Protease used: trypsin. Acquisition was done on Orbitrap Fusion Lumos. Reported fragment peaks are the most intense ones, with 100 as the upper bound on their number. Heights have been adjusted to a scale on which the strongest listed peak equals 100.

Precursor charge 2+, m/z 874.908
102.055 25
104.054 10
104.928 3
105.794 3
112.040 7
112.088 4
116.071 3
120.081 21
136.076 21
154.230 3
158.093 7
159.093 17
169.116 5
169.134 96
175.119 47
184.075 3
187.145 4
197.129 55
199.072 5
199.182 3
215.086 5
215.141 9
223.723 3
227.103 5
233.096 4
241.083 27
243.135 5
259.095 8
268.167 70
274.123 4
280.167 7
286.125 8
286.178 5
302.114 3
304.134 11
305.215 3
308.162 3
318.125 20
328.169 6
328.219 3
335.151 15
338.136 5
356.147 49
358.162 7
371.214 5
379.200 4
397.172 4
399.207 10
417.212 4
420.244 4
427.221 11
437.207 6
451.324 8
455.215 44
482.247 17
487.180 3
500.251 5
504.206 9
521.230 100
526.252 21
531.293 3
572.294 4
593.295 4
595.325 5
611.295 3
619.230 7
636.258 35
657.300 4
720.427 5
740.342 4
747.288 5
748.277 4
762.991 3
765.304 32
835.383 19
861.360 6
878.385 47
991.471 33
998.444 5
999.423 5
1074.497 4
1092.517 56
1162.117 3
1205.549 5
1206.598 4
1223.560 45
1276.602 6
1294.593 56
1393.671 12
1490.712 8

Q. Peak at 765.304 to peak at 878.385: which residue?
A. A gap of 113.081 fits leucine or isoleucine (L/I), residue mass 113.084.

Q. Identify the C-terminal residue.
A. The residue is arginine (R).

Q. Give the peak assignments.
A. 175.119 (y1+ +R), 335.151 (y2+ +C(cam)), 521.230 (y3+ +W), 636.258 (y4+ +D), 765.304 (y5+ +E), 878.385 (y6+ +L), 991.471 (y7+ +L), 1092.517 (y8+ +T), 1223.560 (y9+ +M), 1294.593 (y10+ +A), 1393.671 (y11+ +V), 1490.712 (y12+ +P), 259.095 (b2+ +(ac)-SE), 356.147 (b3+ +P), 455.215 (b4+ +V), 526.252 (b5+ +A), 657.300 (b6+ +M), 158.093 (y1-NH3+), 318.125 (y2-NH3+), 504.206 (y3-NH3+), 619.230 (y4-NH3+), 747.288 (y5-H2O+), 748.277 (y5-NH3+), 861.360 (y6-NH3+), 1205.549 (y9-H2O+), 241.083 (b2-H2O+), 338.136 (b3-H2O+), 437.207 (b4-H2O+), 102.055 (a1+), 427.221 (a4+), 169.134 (internal PV-CO), 187.145 (internal TL-CO), 197.129 (internal PV), 215.086 (internal MT-H2O), 215.141 (internal TL), 227.103 (internal EP), 233.096 (internal MT), 243.135 (internal LE), 268.167 (internal PVA), 286.125 (internal AMT-H2O), 302.114 (internal DW), 304.134 (internal AMT), 358.162 (internal LED), 399.207 (internal PVAM), 104.054 (immonium M), 112.088 (immonium R-NH3), 159.093 (immonium W)

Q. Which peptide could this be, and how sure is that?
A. (ac)-SEPVAMTLLEDWC(cam)R
ID confidence: very high, 99%

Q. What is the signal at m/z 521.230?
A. You are looking at y3+ at m/z 521.230, which corresponds to the last 3 residues (WCR), charge 1+.